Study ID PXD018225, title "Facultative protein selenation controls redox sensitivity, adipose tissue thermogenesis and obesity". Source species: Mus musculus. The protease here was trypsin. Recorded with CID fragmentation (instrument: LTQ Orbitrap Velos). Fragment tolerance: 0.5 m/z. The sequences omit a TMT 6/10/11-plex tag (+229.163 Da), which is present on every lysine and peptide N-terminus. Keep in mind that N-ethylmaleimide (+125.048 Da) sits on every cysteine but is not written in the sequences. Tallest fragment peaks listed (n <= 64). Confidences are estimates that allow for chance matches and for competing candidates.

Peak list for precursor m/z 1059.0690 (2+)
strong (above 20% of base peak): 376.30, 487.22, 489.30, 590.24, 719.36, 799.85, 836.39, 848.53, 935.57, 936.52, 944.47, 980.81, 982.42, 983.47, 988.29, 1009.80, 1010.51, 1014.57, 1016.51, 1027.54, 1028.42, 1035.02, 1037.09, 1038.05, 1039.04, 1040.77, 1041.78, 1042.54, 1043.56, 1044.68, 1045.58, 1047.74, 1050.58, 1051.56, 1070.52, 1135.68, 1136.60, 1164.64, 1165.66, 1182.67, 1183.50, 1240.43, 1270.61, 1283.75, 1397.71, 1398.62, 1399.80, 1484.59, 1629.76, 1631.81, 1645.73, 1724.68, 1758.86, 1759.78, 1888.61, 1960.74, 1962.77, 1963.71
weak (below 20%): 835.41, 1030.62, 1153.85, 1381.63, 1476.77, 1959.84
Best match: EGAFSNFSISEETIK
Probability correct: 99%
Modifications: only the fixed ones
Formula: C89[13C]8H151N19[15N]2O31
Calculated monoisotopic mass: 2116.1094 Da
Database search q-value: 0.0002
Source protein: ATP-dependent RNA helicase DDX50 (Ddx50, Q99MJ9)
Protein's organism: Mus musculus
Observed mass: 2116.123 Da
Labelled peaks:
- 376.30: y1
- 489.30: y2
- 590.24: y3
- 719.36: y4
- 848.53: y5
- 935.57: y6
- 1135.68: y8
- 1758.86: y14
- 487.22: b3
- 835.41: b6
- 982.42: b7
- 1182.67: b9
- 1398.62: b11
- 1030.62: y7-H2O
- 1164.64: b9-H2O
- 1165.66: b9-NH3
- 1381.63: b11-NH3
- 1136.60: y8 M+1